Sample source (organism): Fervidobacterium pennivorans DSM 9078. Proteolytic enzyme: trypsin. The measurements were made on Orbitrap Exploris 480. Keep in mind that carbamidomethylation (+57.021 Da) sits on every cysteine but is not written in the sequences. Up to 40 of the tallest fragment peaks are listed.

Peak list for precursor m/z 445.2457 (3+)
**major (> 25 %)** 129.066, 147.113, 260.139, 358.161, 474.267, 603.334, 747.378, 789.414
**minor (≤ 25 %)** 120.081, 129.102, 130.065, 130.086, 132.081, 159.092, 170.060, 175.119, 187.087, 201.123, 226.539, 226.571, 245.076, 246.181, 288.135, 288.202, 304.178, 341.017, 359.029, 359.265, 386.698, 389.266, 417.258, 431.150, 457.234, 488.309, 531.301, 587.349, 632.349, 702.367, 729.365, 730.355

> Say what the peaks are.
474.267: y4, 747.378: b6, 288.202: y2, 587.349: y5, 531.301: b4, 417.258: b3, 175.119: y1, 457.234: y4-NH3, 730.355: b6-NH3, 304.178: b2, 702.367: y6, 120.081: F immonium, 632.349: b5, 389.266: a3, 729.365: b6-H2O

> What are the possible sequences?
RFLNTDIGEIR (prob. 99%)
Likely co-fragmented peptide: TWDELVK, 2+, precursor 445.73. Ions: 147.113: y1, 246.181: y2, 288.135: b2, 359.265: y3, 488.309: y4, 603.334: y5, 789.414: y6